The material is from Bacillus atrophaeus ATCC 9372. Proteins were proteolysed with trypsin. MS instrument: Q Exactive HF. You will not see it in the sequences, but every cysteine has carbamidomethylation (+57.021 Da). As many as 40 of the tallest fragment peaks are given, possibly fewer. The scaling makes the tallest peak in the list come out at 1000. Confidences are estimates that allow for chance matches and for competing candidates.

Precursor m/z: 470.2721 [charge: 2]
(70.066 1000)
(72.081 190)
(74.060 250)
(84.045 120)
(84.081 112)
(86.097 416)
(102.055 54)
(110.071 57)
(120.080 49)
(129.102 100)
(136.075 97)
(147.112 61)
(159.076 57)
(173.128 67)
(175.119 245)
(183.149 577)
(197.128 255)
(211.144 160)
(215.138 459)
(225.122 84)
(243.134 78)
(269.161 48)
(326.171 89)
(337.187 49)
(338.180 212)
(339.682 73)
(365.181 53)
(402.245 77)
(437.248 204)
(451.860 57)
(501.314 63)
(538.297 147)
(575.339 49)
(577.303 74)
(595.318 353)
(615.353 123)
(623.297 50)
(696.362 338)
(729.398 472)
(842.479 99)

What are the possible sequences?
PLNNVNIR
Certainty: very strong, 99%

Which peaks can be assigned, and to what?
- y1, 175.119
- y3, 402.245
- y4, 501.314
- y5, 615.353
- y6, 729.398
- y7, 842.479
- b2, 211.144
- b5, 538.297
- a2, 183.149
- P immonium, 70.066
- V immonium, 72.081
- L/I immonium, 86.097

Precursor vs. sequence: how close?
The deviation from the calculated m/z of 470.2722 is -0.1 ppm.

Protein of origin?
Oligopeptide ABC transporter (Binding lipoprotein) (BATR1942_03350, A0ABM5LUU7), residues 311 to 318.